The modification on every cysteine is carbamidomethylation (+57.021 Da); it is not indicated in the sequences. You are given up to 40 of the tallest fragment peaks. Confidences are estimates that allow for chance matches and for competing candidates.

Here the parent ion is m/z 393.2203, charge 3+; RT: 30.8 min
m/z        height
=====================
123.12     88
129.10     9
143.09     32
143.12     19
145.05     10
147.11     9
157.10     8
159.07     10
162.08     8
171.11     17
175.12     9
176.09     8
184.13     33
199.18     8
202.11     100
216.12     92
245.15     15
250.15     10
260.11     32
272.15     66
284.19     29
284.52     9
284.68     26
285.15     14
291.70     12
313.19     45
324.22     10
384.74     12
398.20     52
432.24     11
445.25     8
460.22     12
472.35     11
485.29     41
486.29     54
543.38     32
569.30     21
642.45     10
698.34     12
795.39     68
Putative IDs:
- VGLLPEHAWR - 99%
Mods: none | Calculated mass: 1176.6404 Da | Bond coverage: 6 of 9 | Source protein: Glutathione import ATP-binding protein GsiA (gsiA, Q8X6W1) | Measured neutral mass: 1176.639 Da | Order not fixed by the main ion series: V1-G2, A8-W9
Ion assignments: 129.10 [a2], 157.10 [b2], 175.12 [y1], 285.15 [y4(2+)], 398.20 [y6(2+)], 432.24 [y3], 569.30 [y4], 698.34 [y5], 795.39 [y6]

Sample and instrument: Organisms in this study: Escherichia coli and Saccharomyces cerevisiae. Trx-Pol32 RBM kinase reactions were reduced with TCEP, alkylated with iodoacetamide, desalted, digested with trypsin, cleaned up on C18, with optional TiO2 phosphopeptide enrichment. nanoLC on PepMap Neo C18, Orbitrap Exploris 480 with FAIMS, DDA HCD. Sample conditions: material: recombinant Trx-Pol32 RBM (aa 248-264) fusion protein expressed in E. coli; treatment: in vitro kinase reaction with TAP-tagged Cdc7. The enzyme used for digestion was trypsin. Fragmentation by HCD; spectra measured on Orbitrap Exploris 480.